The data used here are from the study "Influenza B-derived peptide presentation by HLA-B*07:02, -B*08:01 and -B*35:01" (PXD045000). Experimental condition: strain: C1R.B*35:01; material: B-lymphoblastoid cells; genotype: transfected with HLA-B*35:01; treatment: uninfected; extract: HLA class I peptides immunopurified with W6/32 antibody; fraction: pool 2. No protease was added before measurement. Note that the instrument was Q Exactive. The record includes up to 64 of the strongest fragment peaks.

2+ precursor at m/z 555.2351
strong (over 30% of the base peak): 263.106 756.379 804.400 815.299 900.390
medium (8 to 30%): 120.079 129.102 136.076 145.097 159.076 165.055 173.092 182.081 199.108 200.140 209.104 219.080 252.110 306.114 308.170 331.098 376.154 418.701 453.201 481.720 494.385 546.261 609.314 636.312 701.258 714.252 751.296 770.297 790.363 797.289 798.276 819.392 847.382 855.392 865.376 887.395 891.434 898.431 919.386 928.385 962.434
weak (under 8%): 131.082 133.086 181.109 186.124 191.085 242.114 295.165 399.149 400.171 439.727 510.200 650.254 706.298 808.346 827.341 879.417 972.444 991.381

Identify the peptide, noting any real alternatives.
TGM(ox)EEHNLY, very high, 99%

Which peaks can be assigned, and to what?
a2 131.082
immonium Y 136.076
b2 159.076
y1 182.081
b3-CH4SO 242.114
y2 295.165
b3 306.114
b7-H2O^2 399.149
b6 701.258
b7-CH4SO 751.296
b7-H2O 797.289
b7-NH3 798.276
b7 815.299
y7-CH4SO 887.395
a8 900.390
b8 928.385
y8-NH3 991.381

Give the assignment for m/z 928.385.
At m/z 928.385: b8, corresponding to the first 8 residues (TGMEEHNL), charge 1+.

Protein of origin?
Methionine synthase (MTR, Q99707), residues 545 to 553.

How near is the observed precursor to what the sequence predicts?
Error +5.5 ppm vs. calculated m/z 555.2320.

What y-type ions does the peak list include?
y1 and y2.